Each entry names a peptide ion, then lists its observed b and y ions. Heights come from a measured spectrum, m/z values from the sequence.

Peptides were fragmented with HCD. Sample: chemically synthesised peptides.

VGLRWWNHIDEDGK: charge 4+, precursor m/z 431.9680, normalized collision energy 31
147.113:0.19 y(1)
157.097:0.06 b(2)
204.134:0.98 y(2)
319.161:0.18 y(3)
338.661:0.01 y(6)^2
407.190:0.16 y(7)^2
448.204:0.13 y(4)
464.212:0.03 y(8)^2
485.897:0.01 y(11)^3
523.592:0.07 y(12)^3
525.275:0.05 b(8)^2
542.599:1.00 y(13)^3
557.252:0.02 y(9)^2
563.231:0.56 y(5)
639.331:0.03 b(10)^2
650.291:0.03 y(10)^2
676.315:0.37 y(6)
728.342:0.02 y(11)^2
798.441:0.01 b(6)
912.484:0.05 b(7)
927.417:0.02 y(8)

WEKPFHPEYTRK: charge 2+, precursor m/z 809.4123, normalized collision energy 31
303.214:0.01 y(2)
316.129:0.20 b(2)
397.214:0.01 y(6)^2
404.262:0.02 y(3)
444.224:0.04 b(3)
465.743:0.09 y(7)^2
539.277:0.02 y(8)^2
541.277:0.02 b(4)
567.325:0.07 y(4)
587.804:0.44 y(9)^2
651.851:0.55 y(10)^2
688.345:0.03 b(5)
696.367:0.02 y(5)
716.373:0.06 y(11)^2
736.359:0.05 b(11)^2
793.420:0.69 y(6)
825.404:0.21 b(6)
930.479:0.17 y(7)
1051.500:0.01 b(8)
1077.548:0.08 y(8)
1174.600:1.00 y(9)
1214.563:0.01 b(9)
1302.695:0.07 y(10)
1431.738:0.01 y(11)

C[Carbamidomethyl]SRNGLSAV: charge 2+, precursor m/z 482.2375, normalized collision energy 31
118.086:0.64 y(1)
189.123:0.63 y(2)
248.070:0.01 b(2)
276.155:0.13 y(3)
288.121:0.06 b(5)^2
344.663:0.13 b(6)^2
388.179:0.33 b(7)^2
404.171:0.07 b(3)
423.698:0.11 b(8)^2
518.214:0.06 b(4)
575.235:0.26 b(5)
688.320:0.83 b(6)
716.405:0.04 y(7)
775.352:1.00 b(7)
803.437:0.05 y(8)
846.389:0.82 b(8)

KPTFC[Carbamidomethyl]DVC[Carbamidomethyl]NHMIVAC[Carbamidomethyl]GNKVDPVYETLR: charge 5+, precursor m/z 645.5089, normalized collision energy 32
175.119:0.25 y(1)
226.155:0.11 b(2)
288.203:0.07 y(2)
341.182:0.12 y(5)^2
389.251:0.30 y(3)
439.243:0.02 y(7)^2
474.271:0.02 b(4)
518.293:0.43 y(4)
630.268:0.17 b(10)^2
681.357:1.00 y(5)
695.789:0.15 b(11)^2
744.678:0.06 b(19)^3
749.329:0.04 b(6)
752.331:0.15 b(12)^2
783.020:0.32 b(20)^3
801.865:0.12 b(13)^2
811.404:0.04 y(14)^2
815.371:0.11 b(21)^3
837.383:0.10 b(14)^2
848.394:0.08 b(22)^3
848.397:0.08 b(7)
1002.931:0.05 b(17)^2
1122.471:0.04 b(9)

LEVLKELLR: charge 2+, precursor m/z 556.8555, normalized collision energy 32
175.119:0.14 y(1)
243.134:1.00 b(2)
288.203:0.05 y(2)
329.716:0.10 y(5)^2
342.202:0.43 b(3)
386.258:0.14 y(6)^2
401.287:0.11 y(3)
435.792:0.59 y(7)^2
455.286:0.04 b(4)
500.314:0.36 y(8)^2
530.330:0.41 y(4)
583.381:0.01 b(5)
658.425:0.62 y(5)
712.424:0.03 b(6)
771.509:0.56 y(6)
825.508:0.02 b(7)
870.577:0.43 y(7)
938.592:0.01 b(8)
999.620:0.07 y(8)

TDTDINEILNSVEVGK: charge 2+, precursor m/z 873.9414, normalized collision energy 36
147.113:0.12 y(1)
204.134:0.56 y(2)
217.082:1.00 b(2)
303.203:0.41 y(3)
318.130:0.18 b(3)
432.245:0.29 y(4)
433.157:0.49 b(4)
531.314:0.09 y(5)
546.241:0.14 b(5)
618.346:0.18 y(6)
732.389:0.26 y(7)
789.326:0.09 b(7)
845.473:0.38 y(8)
958.557:0.21 y(9)
1087.599:0.08 y(10)
1201.642:0.22 y(11)

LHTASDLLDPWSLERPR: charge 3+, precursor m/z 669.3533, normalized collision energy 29
175.119:0.06 y(1)
214.640:0.03 y(3)^2
251.150:0.54 b(2)
272.172:0.05 y(2)
352.198:0.08 b(3)
428.273:0.03 y(3)
520.785:1.00 y(8)^2
578.299:0.04 y(9)^2
625.294:0.02 b(6)
634.841:0.01 y(10)^2
691.383:0.09 y(11)^2
738.378:0.02 b(7)
748.896:0.04 y(12)^2
792.412:0.08 y(13)^2
827.931:0.21 y(14)^2
867.944:0.02 b(15)^2
878.455:0.72 y(15)^2
946.984:0.03 y(16)^2
966.489:0.06 b(9)
1040.564:0.07 y(8)

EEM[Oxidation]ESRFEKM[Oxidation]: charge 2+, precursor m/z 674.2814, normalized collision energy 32
166.053:1.00 y(1)
259.092:0.29 b(2)
294.148:0.55 y(2)
406.128:0.11 b(3)
407.200:0.05 y(6)^2
423.191:0.09 y(3)
471.721:0.07 y(7)^2
545.239:0.44 y(8)^2
570.259:0.12 y(4)
591.758:0.13 b(9)^2
609.760:0.18 y(9)^2
726.360:0.13 y(5)
813.392:0.39 y(6)
925.372:0.20 b(7)
942.435:0.39 y(7)
1054.415:0.57 b(8)
1089.470:0.21 y(8)
1182.510:0.39 b(9)

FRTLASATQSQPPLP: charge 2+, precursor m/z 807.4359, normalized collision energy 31
116.071:0.09 y(1)
229.155:0.02 y(2)
304.177:0.02 b(2)
326.207:0.10 y(3)
423.260:1.00 y(4)
488.764:0.03 b(9)^2
532.280:0.03 b(10)^2
589.346:0.04 b(5)
596.309:0.04 b(11)^2
644.836:0.06 b(12)^2
676.378:0.02 b(6)
693.362:0.04 b(13)^2
747.415:0.05 b(7)
749.904:0.02 b(14)^2
848.462:0.04 b(8)
976.521:0.06 b(9)
1063.553:0.07 b(10)
1191.612:0.94 b(11)
1498.801:0.03 b(14)

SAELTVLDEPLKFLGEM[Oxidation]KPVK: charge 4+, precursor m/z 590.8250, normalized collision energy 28
147.113:0.07 y(1)
159.076:0.74 b(2)
288.119:0.63 b(3)
309.686:0.04 y(5)^2
343.234:0.05 y(3)
401.203:0.13 b(4)
402.718:0.03 y(7)^2
459.260:0.03 y(8)^2
468.276:0.08 y(12)^3
502.251:0.07 b(5)
511.290:0.03 y(13)^3
549.632:0.13 y(14)^3
587.327:0.59 y(15)^3
596.842:0.03 y(10)^2
601.319:0.05 b(6)
618.364:0.04 y(5)
620.350:0.38 y(16)^3
654.032:0.65 y(17)^3
691.727:0.33 y(18)^3
701.910:0.37 y(12)^2
734.741:0.22 y(19)^3
758.420:0.10 y(20)^3
766.431:0.21 y(13)^2
804.428:0.16 y(7)
823.945:0.70 y(14)^2
880.487:1.00 y(15)^2
917.512:0.03 y(8)
930.021:0.30 y(16)^2
980.545:0.31 y(17)^2

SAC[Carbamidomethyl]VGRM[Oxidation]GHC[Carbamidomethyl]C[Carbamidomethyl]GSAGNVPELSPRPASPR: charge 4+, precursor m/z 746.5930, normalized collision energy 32
159.076:0.16 b(2)
175.119:0.12 y(1)
272.172:0.07 y(2)
319.107:0.37 b(3)
390.727:0.03 y(7)^2
418.175:0.03 b(4)
418.181:0.03 b(8)^2
434.243:0.03 y(8)^2
486.711:0.27 b(9)^2
490.785:0.65 y(9)^2
566.726:0.23 b(10)^2
593.238:0.03 b(17)^3
603.833:0.79 y(11)^2
631.298:0.06 b(6)
646.741:0.12 b(11)^2
653.367:0.15 y(12)^2
671.319:0.18 y(19)^3
675.252:0.11 b(12)^2
683.395:0.10 y(6)
710.389:0.20 y(13)^2
717.006:0.13 y(20)^3
718.768:0.09 b(13)^2
736.013:0.03 y(21)^3
738.900:1.00 y(14)^2
754.286:0.12 b(14)^2
774.418:0.62 y(15)^2
778.333:0.06 b(7)
782.797:0.04 b(15)^2
785.025:0.05 y(22)^3
817.934:0.46 y(16)^2
837.058:0.05 y(23)^3
839.819:0.17 b(16)^2
846.445:0.90 y(17)^2
856.065:0.32 y(24)^3
889.088:0.19 y(25)^3
926.460:0.77 y(18)^2
942.432:0.11 y(26)^3
972.414:0.21 b(9)
1006.475:0.35 y(19)^2